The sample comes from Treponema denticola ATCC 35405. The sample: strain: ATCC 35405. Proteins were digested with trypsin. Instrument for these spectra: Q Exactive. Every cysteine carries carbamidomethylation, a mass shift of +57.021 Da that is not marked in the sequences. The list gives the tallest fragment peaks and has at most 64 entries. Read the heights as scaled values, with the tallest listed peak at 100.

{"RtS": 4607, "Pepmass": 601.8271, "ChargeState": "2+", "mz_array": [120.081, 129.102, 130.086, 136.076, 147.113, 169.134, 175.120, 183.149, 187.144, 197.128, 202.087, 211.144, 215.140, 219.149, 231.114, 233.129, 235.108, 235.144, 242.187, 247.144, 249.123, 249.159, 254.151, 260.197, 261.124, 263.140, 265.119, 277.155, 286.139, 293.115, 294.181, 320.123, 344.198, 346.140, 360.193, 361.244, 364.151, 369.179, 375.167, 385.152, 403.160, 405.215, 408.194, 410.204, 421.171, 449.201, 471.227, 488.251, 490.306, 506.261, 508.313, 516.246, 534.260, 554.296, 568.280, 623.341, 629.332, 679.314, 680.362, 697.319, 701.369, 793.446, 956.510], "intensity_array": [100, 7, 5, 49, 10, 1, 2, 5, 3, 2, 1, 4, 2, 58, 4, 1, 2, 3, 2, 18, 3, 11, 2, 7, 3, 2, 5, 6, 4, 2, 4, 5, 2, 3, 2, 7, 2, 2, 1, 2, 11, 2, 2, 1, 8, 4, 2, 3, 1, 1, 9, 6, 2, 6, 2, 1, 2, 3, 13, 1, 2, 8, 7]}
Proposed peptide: FVYLGDFTIK
Conf.: 0.99
Alternative assignments: none in contention
Molecular formula: C60H87N11O15
Error: +1.1 ppm
Explained intensity: 81%
Backbone bonds with an ion: 8 of 9
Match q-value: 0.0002
Species: Treponema denticola
Neutral mass: 1201.640 Da
Order taken from the database: F1-V2
Labelled peaks:
120.08 → imm. F
129.10 → y1-H2O
130.09 → y1-NH3
136.08 → imm. Y
147.11 → y1
187.14 → int TI-CO
197.13 → int TI-H2O
215.14 → int TI
219.15 → a2
231.11 → int FT-H2O
235.14 → int VY-CO
242.19 → y2-H2O
247.14 → b2
249.12 → int FT
249.16 → int YL-CO
260.20 → y2
263.14 → int VY
277.16 → int YL
286.14 → int LGD
320.12 → int GDF
346.14 → int DFT-H2O
361.24 → y3
364.15 → int DFT
410.20 → b3
421.17 → int GDFT
449.20 → int YLGD
490.31 → y4-H2O
508.31 → y4
623.34 → y5
680.36 → y6
793.45 → y7
956.51 → y8